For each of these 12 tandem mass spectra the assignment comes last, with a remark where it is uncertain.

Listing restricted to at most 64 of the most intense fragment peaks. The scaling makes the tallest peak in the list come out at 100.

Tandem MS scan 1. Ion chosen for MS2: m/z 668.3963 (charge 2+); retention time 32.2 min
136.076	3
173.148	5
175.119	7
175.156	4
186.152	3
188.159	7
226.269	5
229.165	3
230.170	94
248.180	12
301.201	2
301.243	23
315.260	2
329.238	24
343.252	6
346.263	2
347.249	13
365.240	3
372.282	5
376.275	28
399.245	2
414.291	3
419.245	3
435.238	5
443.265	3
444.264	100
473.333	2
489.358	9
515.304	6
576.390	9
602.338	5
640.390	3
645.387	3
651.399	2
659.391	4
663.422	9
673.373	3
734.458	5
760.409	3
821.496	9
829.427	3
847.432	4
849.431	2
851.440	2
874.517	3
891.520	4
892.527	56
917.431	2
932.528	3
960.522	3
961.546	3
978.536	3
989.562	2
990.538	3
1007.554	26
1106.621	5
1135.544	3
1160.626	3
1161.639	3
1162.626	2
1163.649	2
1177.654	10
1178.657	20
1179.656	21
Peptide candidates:
#1 [+229.1629]-VN[+0.9840]ASASSLK[+229.1629] (prob. 99%)
Calculated monoisotopic mass: 1334.7811 Da | Share of listed intensity explained: 69% | Taxon: Homo sapiens | Neutral mass: 1334.778 Da | Residues the ladder does not order: none
Ion assignments:
tag ion: 230.170
a1: 301.243
b1: 329.238
y1: 376.275
b2: 444.264
y2: 489.358
b3: 515.304
y3: 576.390
b4: 602.338
precursor-H2O++: 659.391
y4: 663.422
b5: 673.373
y5: 734.458
b6: 760.409
y6: 821.496
b7-H2O: 829.427
b7: 847.432
y7-H2O: 874.517
y7: 892.527
a8: 932.528
b8: 960.522
y8-NH3: 990.538
y8: 1007.554

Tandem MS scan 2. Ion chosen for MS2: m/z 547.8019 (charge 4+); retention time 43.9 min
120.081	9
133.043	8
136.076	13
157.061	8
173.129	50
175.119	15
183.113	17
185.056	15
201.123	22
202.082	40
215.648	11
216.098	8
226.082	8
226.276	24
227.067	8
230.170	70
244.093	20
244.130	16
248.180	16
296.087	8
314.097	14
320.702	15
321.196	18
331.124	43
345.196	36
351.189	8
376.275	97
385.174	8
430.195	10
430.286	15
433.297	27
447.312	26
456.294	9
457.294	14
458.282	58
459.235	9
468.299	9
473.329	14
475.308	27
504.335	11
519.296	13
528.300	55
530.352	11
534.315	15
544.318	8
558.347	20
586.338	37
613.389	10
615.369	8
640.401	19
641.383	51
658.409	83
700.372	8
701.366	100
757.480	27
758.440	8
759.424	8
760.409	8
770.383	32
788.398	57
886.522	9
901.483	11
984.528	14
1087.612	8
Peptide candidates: unassigned
Neutral mass: 2187.178 Da

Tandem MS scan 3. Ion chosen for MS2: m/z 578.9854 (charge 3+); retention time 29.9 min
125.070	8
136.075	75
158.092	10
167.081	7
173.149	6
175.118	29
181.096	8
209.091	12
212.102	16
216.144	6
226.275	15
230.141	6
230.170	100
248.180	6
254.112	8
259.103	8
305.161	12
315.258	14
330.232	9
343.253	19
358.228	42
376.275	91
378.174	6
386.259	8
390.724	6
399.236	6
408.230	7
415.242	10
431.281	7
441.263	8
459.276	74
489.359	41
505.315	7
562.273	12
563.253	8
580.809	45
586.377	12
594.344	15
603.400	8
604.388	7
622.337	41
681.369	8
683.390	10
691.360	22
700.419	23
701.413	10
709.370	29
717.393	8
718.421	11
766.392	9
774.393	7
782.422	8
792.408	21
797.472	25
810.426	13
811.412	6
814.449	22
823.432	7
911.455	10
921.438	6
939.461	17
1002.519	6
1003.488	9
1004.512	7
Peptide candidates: none found
Neutral mass: 1733.934 Da

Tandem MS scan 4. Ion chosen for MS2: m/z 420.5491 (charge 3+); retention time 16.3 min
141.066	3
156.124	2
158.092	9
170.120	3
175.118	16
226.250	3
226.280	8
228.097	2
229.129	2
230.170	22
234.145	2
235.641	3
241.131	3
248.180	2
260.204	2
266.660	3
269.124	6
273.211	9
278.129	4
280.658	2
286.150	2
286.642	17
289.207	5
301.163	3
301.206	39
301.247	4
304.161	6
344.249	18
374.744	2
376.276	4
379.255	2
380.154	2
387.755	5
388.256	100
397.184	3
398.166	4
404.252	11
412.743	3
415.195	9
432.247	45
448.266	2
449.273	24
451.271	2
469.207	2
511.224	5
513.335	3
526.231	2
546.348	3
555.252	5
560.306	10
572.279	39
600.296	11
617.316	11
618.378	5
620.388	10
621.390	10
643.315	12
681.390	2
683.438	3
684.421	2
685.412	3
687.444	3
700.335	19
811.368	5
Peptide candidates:
#1 [+229.1629]-AMQGAGT[-18.0106]QER (prob. 65%)
#2 [+229.1629]-AMQGAGTQE[-18.0106]R (prob. 20%)
#3 other (prob. 15%)
Taxon: Homo sapiens | Neutral mass: 1258.625 Da
Ion assignments for the leading candidate:
int(GT[-18.0106]): 141.066
y1-NH3: 158.092
y1: 175.118
tag ion: 230.170
int(GT[-18.0106]Q): 269.124
a1: 273.211
y5-NH3++: 278.129
y2-H2O: 286.150
y5++: 286.642
b1: 301.206
y2: 304.161
int(GT[-18.0106]QE): 398.166
a2: 404.252
y3-NH3: 415.195
b2: 432.247
y5-NH3: 555.252
b3: 560.306
y5: 572.279
b4-NH3: 600.296
y6: 643.315
y7: 700.335
y8-NH3: 811.368

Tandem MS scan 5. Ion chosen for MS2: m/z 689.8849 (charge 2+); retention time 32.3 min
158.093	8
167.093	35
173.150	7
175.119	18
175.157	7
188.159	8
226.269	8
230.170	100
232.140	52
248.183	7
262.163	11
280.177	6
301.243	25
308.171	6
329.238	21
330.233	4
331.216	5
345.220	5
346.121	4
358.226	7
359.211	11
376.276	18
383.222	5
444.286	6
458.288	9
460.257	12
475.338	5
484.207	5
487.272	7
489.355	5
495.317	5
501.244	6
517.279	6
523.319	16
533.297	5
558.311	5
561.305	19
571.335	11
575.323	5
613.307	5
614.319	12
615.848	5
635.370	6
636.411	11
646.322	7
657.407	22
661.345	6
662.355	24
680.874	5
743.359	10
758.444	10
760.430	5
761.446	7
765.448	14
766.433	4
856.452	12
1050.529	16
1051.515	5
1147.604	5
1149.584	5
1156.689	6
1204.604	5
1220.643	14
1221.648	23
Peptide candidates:
#1 [+229.1629]-VH[+57.0215]IEIGPDGR (prob. 90%)
Calculated monoisotopic mass: 1377.7568 Da | Share of listed intensity explained: 45% | Neutral mass: 1377.755 Da | Residues the ladder does not order: G6-D8
Ion assignments:
y1-NH3: 158.093
y1: 175.119
tag ion: 230.170
y2: 232.140
a1: 301.243
b1: 329.238
y5-NH3: 484.207
a2: 495.317
y5: 501.244
b2: 523.319
y6: 614.319
b3: 636.411
precursor-H2O++: 680.874
y7: 743.359
b4: 765.448
y8: 856.452
y9: 1050.529

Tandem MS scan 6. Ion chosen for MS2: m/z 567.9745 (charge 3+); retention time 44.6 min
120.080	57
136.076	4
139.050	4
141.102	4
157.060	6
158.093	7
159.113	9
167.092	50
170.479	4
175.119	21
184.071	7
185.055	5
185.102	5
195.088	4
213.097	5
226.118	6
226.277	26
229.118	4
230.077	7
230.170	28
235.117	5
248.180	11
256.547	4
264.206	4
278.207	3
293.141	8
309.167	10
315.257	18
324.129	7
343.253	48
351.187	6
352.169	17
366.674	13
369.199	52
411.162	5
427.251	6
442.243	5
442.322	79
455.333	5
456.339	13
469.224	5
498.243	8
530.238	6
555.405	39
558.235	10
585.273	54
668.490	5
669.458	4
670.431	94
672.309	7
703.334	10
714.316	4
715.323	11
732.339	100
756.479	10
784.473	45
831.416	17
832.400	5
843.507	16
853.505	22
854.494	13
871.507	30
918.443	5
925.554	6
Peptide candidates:
#1 [+229.1629]-IVLDNSVFSEH[+57.0215]R (prob. 90%)
Calculated monoisotopic mass: 1700.9049 Da | Share of listed intensity explained: 74% | Neutral mass: 1700.902 Da | Residues the ladder does not order: none
Ion assignments:
imm(F): 120.080
y1-NH3: 158.093
y1: 175.119
y2++: 185.102
int(LD): 229.118
int(DN): 230.077
tag ion: 230.170
y4++: 293.141
a1: 315.257
int(EH[+57.0215]): 324.129
b1: 343.253
y2-H2O: 351.187
y2-NH3: 352.169
y5++: 366.674
y2: 369.199
int(SEH[+57.0215]): 411.162
b2: 442.322
y3: 498.243
b3: 555.405
y4: 585.273
b4: 670.431
y5: 732.339
a5: 756.479
b5: 784.473
y6: 831.416
a6: 843.507
b6-H2O: 853.505
b6: 871.507
y7: 918.443

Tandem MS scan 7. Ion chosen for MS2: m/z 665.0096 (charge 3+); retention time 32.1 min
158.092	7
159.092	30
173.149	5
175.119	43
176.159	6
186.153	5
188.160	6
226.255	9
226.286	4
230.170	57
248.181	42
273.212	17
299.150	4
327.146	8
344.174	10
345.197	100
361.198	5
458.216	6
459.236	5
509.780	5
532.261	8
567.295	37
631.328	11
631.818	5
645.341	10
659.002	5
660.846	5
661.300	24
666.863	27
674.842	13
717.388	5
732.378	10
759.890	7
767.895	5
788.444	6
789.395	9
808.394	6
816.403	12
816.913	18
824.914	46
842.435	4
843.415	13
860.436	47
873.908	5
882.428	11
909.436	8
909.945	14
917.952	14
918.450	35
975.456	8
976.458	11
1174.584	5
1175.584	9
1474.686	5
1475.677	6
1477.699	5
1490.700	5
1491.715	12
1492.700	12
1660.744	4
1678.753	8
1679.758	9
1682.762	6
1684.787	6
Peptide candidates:
#1 [+229.1629]-N[+0.9840]NSDK[+229.1629]DQSLGNWR (prob. 99%)
Calculated monoisotopic mass: 1992.0067 Da | Share of listed intensity explained: 65% | Taxon: Homo sapiens | Neutral mass: 1992.007 Da | Residues the ladder does not order: S3-D4
Ion assignments:
y1-NH3: 158.092
imm(W): 159.092
y1: 175.119
tag ion: 230.170
y2-NH3: 344.174
b1: 345.197
y2: 361.198
y3-NH3: 458.216
b2: 459.236
b5++: 509.780
y4: 532.261
b6++: 567.295
b7++: 631.328
y5: 645.341
precursor-H2O+++: 659.002
b4: 661.300
y9++: 666.863
b8++: 674.842
y6: 732.378
b10++: 759.890
y11++: 767.895
b11-NH3++: 808.394
y12-NH3++: 816.403
b11++: 816.913
y12++: 824.914
y7-H2O: 842.435
y7-NH3: 843.415
y7: 860.436
b12++: 909.945
y8: 975.456

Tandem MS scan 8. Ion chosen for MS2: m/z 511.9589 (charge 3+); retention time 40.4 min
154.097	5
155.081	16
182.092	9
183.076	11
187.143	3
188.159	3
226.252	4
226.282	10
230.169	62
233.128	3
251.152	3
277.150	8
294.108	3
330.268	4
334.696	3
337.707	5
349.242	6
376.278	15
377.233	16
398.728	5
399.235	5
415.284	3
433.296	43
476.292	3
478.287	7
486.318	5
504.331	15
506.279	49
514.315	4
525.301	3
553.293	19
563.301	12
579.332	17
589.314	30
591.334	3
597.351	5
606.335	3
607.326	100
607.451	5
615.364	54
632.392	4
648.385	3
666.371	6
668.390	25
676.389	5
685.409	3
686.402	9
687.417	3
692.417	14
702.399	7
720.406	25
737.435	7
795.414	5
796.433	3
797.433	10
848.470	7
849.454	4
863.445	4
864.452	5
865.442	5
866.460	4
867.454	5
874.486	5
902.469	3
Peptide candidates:
#1 [+229.1629]-FETLQAQ[-17.0265]AGK[+229.1629] (prob. 70%)
#2 other (prob. 30%)
Neutral mass: 1532.855 Da
Ion assignments:
int(AQ[-17.0265]-CO): 155.081
int(AQ[-17.0265]): 183.076
tag ion: 230.169
a1: 349.242
y1: 376.278
b1: 377.233
y2-H2O: 415.284
y2: 433.296
a2: 478.287
y3: 504.331
b2: 506.279
b3-H2O: 589.314
y4-H2O: 597.351
b3: 607.326
y4: 615.364
y5: 686.402
a4: 692.417
b4-H2O: 702.399
b4: 720.406
y6-NH3: 797.433
b5: 848.470
b6-NH3: 902.469

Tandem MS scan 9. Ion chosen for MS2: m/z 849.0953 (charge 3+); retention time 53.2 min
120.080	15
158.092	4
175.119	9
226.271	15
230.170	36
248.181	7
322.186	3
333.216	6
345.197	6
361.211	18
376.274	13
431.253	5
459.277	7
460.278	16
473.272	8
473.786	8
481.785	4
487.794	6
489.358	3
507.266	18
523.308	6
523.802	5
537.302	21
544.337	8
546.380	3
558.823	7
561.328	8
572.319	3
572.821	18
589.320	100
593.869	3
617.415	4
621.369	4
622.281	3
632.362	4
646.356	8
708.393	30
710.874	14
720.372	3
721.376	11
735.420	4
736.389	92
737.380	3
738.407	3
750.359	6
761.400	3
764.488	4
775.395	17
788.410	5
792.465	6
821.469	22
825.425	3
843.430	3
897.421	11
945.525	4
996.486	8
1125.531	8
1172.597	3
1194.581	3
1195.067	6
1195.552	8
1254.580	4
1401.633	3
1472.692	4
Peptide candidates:
#1 [+229.1629]-DK[+229.1629]NEQAFEEVFQN[+0.9840]ANFR (prob. 95%)
Calculated monoisotopic mass: 2544.2651 Da | Share of listed intensity explained: 32% | Taxon: Homo sapiens | Neutral mass: 2544.264 Da | Residues the ladder does not order: K2-E4, Q12-N13, A14-N15
Ion assignments:
imm(F): 120.080
y1-NH3: 158.092
y1: 175.119
tag ion: 230.170
y2: 322.186
b1: 345.197
b4++: 473.272
y4: 507.266
b5++: 537.302
b6++: 572.821
b7++: 646.356
b8++: 710.874
y6: 750.359
b9++: 775.395
precursor-NH3+++: 843.430
y7: 897.421
y8: 996.486
y9: 1125.531
y10: 1254.580
y11: 1401.633
y12: 1472.692

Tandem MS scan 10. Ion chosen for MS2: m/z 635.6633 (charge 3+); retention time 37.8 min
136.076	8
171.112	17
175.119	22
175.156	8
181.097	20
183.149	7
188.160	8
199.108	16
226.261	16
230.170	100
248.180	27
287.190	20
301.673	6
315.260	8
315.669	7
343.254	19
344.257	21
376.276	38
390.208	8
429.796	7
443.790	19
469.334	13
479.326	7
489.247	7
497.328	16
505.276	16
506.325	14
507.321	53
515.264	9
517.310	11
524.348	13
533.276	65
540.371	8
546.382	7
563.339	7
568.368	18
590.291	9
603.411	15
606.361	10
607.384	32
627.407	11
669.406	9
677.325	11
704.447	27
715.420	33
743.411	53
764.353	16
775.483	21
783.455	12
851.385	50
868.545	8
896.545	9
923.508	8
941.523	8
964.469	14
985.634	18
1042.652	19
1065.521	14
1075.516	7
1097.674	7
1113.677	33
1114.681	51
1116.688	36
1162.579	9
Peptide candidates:
#1 [+229.1629]-SS[+27.9949]TPLPTISSSAENTR (prob. 40%)
#2 [+229.1629]-S[+27.9949]STPLPTISSSAENTR (prob. 40%)
#3 [+229.1629]-SST[+27.9949]PLPTISSSAENTR (prob. 10%)
Taxon: Homo sapiens | Neutral mass: 1903.968 Da
Ion assignments for the leading candidate:
y1: 175.119
tag ion: 230.170
y3: 390.208
a3: 505.276
b3-H2O: 515.264
b3: 533.276
y5: 590.291
y6: 677.325
a5: 715.420
b5: 743.411
y7: 764.353
y8: 851.385
b7-H2O: 923.508
b7: 941.523
y9: 964.469
y10: 1065.521
y11: 1162.579

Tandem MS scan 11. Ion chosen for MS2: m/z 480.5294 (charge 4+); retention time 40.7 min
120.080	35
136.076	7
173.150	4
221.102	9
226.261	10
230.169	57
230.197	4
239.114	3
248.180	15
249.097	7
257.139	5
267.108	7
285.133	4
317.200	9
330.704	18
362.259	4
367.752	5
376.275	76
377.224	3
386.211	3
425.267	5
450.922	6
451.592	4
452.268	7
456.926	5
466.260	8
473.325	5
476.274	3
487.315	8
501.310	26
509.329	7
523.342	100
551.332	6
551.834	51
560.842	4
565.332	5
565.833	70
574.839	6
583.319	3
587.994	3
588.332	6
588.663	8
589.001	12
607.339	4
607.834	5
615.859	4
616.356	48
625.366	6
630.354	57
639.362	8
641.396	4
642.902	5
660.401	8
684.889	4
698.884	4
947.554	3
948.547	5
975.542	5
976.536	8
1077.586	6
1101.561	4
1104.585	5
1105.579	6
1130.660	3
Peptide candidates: no peptide assigned
Neutral mass: 1918.088 Da

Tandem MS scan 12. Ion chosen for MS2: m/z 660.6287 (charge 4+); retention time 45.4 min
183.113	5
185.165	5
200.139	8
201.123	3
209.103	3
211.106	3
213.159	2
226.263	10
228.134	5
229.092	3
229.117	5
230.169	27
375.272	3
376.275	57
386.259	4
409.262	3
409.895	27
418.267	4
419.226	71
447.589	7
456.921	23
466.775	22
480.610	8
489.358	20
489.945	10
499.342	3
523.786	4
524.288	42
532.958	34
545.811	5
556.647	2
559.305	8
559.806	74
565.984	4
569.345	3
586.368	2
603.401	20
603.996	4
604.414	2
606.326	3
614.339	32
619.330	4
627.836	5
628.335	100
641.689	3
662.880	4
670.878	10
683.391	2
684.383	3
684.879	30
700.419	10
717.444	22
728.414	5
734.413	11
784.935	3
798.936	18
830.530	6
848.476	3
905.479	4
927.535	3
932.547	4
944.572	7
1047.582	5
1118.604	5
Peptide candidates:
#1 [+229.1629]-TK[+229.1629]EN[+0.9840]DAHLVEVNLNNIK[+229.1629] (prob. 98%)
Calculated monoisotopic mass: 2638.4899 Da | Share of listed intensity explained: 80% | Taxon: Homo sapiens | Neutral mass: 2638.486 Da | Residues the ladder does not order: T1-E3
Ion assignments:
int(LV-CO): 185.165
int(NL-CO): 200.139
int(VE-CO): 201.123
int(AH): 209.103
int(VE-H2O): 211.106
int(LV): 213.159
int(NL): 228.134
int(NN): 229.092
int(VE): 229.117
tag ion: 230.169
y1: 376.275
b3++: 409.262
b7+++: 419.226
b8+++: 456.921
b4++: 466.775
y2: 489.358
b9+++: 489.945
b5++: 524.288
b10+++: 532.958
b6++: 559.806
b11+++: 565.984
y3-NH3: 586.368
y3: 603.401
b12+++: 603.996
b7-H2O++: 619.330
b7++: 628.335
b13+++: 641.689
b8++: 684.879
y4-NH3: 700.419
y4: 717.444
b9++: 734.413
b10++: 798.936
y5: 830.530
b11++: 848.476
y6-NH3: 927.535
b4: 932.547
y6: 944.572
b6: 1118.604

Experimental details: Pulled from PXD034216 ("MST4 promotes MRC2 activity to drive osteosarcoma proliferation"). The biological material was derived from Homo sapiens. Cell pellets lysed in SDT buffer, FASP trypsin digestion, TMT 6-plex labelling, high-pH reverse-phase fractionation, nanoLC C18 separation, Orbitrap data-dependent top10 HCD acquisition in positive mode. Conditions of this sample: strain: SaOS-2; material: osteosarcoma cells; tmt mix: MST4 overexpression and empty vector control, three replicates each. Proteins were digested with trypsin. Instrument: Orbitrap Fusion, HCD.